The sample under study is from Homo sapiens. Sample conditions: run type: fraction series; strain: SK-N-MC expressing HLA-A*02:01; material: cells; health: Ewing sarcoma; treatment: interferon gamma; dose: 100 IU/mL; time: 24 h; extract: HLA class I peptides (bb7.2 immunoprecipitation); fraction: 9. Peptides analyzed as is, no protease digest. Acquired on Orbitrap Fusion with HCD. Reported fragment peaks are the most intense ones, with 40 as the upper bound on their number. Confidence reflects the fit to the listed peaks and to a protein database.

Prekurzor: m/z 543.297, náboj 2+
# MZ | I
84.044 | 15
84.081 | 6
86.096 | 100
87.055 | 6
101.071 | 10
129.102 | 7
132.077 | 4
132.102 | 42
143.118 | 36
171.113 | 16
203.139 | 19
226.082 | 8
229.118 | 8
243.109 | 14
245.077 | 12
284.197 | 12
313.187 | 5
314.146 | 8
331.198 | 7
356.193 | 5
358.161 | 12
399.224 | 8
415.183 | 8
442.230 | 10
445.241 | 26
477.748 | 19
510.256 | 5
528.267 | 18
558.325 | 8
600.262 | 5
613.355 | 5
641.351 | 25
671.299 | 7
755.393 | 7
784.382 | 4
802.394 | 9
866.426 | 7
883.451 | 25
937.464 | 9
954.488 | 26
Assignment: GLIDELNQAL (prob. 0.99)
Calculated mass: 1084.5764 Da
Intensity explained: 87%
Bonds covered: 8 of 9
From protein: Enoyl-CoA hydratase, mitochondrial (ECHS1, P30084)
Residues: 64-73
Precursor neutral mass: 1084.579 Da
Ion assignments:
* 86.096 = imm L/I
* 132.102 = y1
* 143.118 = a2
* 445.241 = y4
* 954.488 = b9
* 641.351 = b6
* 883.451 = b8
* 203.139 = y2
* 528.267 = b5
* 171.113 = b2
* 84.044 = imm E-18
* 243.109 = int NQ
* 245.077 = int DE
* 284.197 = b3
* 358.161 = int IDE
* 101.071 = imm Q
* 802.394 = y7
* 937.464 = b9-17
* 558.325 = y5
* 399.224 = b4
* 314.146 = int NQA
* 229.118 = int ID
* 755.393 = b7
* 866.426 = b8-17
* 331.198 = y3
* 87.055 = imm N
* 613.355 = a6
* 510.256 = b5-18
* 313.187 = y3-18
* 356.193 = int LNQ
* 784.382 = y7-18